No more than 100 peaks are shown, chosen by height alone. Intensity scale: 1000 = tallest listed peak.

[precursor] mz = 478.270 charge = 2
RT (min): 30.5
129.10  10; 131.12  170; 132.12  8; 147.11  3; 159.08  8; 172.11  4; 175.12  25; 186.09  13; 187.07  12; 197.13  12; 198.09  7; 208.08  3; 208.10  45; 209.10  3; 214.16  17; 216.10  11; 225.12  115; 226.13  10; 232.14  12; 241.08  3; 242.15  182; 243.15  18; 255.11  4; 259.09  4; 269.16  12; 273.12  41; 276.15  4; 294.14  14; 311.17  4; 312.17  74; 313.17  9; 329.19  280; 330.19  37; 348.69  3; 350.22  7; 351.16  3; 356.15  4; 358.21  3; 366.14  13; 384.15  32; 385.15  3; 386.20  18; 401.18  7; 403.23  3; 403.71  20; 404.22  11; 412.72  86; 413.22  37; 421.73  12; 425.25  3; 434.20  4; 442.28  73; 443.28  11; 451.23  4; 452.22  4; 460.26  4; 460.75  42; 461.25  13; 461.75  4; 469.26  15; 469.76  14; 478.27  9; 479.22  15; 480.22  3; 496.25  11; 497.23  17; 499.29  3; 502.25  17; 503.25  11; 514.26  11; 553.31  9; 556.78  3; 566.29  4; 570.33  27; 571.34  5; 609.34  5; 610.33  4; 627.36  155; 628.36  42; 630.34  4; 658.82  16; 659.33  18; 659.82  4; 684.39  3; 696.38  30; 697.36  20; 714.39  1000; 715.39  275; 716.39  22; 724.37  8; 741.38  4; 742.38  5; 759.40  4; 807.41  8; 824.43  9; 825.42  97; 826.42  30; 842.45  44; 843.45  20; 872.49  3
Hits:
#1 LQSGQIPGR | near certain, 99%
Modifications: none
Theoretical neutral mass: 954.5247 Da
Share of listed intensity explained: 77%
Cleavages seen: 7 of 8
Protein's organism: Homo sapiens
Measured neutral mass: 954.525 Da
Ions assigned:
* 714.39 = y7
* 329.19 = y3
* 715.39 = y7 M+1
* 242.15 = b2
* 225.12 = b2-NH3
* 825.42 = y8-NH3
* 412.72 = y8-H2O^2+
* 312.17 = y3-NH3
* 442.28 = y4
* 842.45 = y8
* 273.12 = internal QSG
* 330.19 = y3 M+1
* 413.22 = y8-H2O^2+ M+1
* 826.42 = y8-NH3 M+1
* 696.38 = y7-H2O
* 570.33 = y5
* 175.12 = y1
* 716.39 = y7 M+2
* 843.45 = y8 M+1
* 697.36 = y7-NH3
* 386.20 = b4
* 243.15 = b2 M+1
* 497.23 = b5-NH3
* 214.16 = a2
* 469.26 = precursor-H2O^2+
* 469.76 = precursor-H2O^2+ M+1
* 186.09 = internal GQ
* 232.14 = y2
* 421.73 = y8^2+
* 443.28 = y4 M+1
* 514.26 = b5
* 496.25 = b5-H2O
* 216.10 = internal QS
* 226.13 = b2-NH3 M+1
* 478.27 = precursor^2+
* 313.17 = y3-NH3 M+1
* 824.43 = y8-H2O
* 553.31 = y5-NH3
* 198.09 = internal QS-H2O
* 401.18 = internal QSGQ
* 571.34 = y5 M+1
* 255.11 = internal QSG-H2O
* 311.17 = b3-H2O
* 348.69 = y7-H2O^2+
* 425.25 = y4-NH3
* 358.21 = a4

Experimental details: The sample derives from Homo sapiens. The experiment used HCD for fragmentation.